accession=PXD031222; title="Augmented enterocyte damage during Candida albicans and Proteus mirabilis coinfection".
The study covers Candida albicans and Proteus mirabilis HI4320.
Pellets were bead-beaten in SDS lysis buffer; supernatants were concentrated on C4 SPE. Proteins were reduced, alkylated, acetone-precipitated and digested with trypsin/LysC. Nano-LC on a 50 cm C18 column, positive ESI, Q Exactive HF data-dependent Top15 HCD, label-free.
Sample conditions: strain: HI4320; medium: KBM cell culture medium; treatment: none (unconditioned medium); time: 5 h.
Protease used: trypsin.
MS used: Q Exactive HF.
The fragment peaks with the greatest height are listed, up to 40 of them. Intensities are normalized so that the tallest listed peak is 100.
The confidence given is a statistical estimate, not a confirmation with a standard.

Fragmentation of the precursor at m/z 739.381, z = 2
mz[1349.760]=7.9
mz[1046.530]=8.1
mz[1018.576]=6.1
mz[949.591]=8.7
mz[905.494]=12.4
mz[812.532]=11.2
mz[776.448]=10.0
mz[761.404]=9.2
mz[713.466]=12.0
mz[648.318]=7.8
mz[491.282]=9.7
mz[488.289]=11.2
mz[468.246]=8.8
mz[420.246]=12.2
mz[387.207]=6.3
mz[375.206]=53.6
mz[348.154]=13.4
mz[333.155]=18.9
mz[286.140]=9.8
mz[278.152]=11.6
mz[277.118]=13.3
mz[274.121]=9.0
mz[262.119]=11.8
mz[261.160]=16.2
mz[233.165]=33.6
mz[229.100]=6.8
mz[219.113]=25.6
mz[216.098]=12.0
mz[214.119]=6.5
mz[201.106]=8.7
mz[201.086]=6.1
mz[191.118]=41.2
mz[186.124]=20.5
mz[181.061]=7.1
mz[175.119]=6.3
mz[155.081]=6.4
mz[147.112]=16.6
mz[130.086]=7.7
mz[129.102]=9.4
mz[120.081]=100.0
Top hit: AFNVDGILC(+57.02)LPMK
Confidence: very high
Mods: carbamidomethylation on C9
Organism: Proteus mirabilis
Neutral mass: 1476.747 Da
Identified fragments: 120.081 (imm F), 129.102 (y1-H2O), 130.086 (y1-NH3), 147.112 (y1), 186.124 (internal-NV-CO), 191.118 (a2), 201.106 (internal-PM-CO), 214.119 (internal-NV), 219.113 (b2), 229.100 (internal-PM), 262.119 (internal-FN), 274.121 (internal-LC(+57.02)), 278.152 (y2), 286.140 (internal-DGI), 333.155 (b3), 375.206 (y3), 387.207 (internal-ILC(+57.02)), 488.289 (y4), 648.318 (y5), 761.404 (y6), 1046.530 (y9)
Probably co-isolated: IFEALETALATATK (2+, m/z 739.91): 261.160 (b2), 420.246 (y4), 491.282 (y5), 776.448 (y8), 905.494 (y9), 1018.576 (y10)